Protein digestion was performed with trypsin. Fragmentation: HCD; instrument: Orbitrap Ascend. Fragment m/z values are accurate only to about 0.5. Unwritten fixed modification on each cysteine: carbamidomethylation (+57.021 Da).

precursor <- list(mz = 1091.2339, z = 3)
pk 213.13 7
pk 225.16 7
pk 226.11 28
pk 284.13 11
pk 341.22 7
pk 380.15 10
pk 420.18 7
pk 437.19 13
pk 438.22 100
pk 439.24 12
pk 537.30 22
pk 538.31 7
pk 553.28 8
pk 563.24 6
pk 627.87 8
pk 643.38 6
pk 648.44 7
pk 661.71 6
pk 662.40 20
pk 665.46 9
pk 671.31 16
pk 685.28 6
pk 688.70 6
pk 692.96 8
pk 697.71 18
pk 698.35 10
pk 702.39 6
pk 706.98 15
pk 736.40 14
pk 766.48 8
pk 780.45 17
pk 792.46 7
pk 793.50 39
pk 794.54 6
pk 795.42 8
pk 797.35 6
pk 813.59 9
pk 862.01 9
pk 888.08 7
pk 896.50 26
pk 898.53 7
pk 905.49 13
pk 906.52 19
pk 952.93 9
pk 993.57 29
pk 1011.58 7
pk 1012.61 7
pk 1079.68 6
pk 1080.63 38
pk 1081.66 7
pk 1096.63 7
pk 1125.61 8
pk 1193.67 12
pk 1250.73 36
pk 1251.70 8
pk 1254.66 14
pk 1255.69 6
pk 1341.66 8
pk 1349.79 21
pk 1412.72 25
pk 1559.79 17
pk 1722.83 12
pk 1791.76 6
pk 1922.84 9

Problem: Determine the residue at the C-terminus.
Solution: K, that is, lysine.

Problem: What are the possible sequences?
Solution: ASLDR[Label:13C(6)15N(4)]PFTNLESAFYSIVGLSSLGAQVPDAK[Label:13C(6)15N(2)] (firm)

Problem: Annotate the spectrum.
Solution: y2 = 226.11, y3 = 341.22, y4-H2O = 420.18, y4 = 438.22, y4 isotope = 439.24, y5 = 537.30, y5 isotope = 538.31, b5 = 553.28, b10²⁺ = 563.24, b11²⁺ = 627.87, y6-NH3 = 648.44, b12-H2O²⁺ = 662.40, y6 = 665.46, b12²⁺ = 671.31, b13²⁺ = 706.98, y7 = 736.40, y16-H2O²⁺ = 766.48, b7-NH3 or b14²⁺ = 780.45, y8 = 793.50, y8 isotope = 794.54, b7 = 797.35, b15²⁺ = 862.01, b16-H2O²⁺ = 896.50, b8 = 898.53, b16²⁺ = 905.49, y9 = 906.52, b17-H2O²⁺ = 952.93, y10 = 993.57, b18²⁺ = 1011.58, y11 = 1080.63, y11 isotope = 1081.66, b20²⁺ = 1096.63, b10 = 1125.61, y12 = 1193.67, y13 = 1250.73, y13 isotope = 1251.70, b11 = 1254.66, b11 isotope = 1255.69, b12 = 1341.66, y14 = 1349.79, b13 = 1412.72, b14 = 1559.79, b15 = 1722.83, b17 = 1922.84

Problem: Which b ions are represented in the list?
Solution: b5, b7, b8, b10, b11, b12, b13, b14, b15, b16, b17, b18 and b20.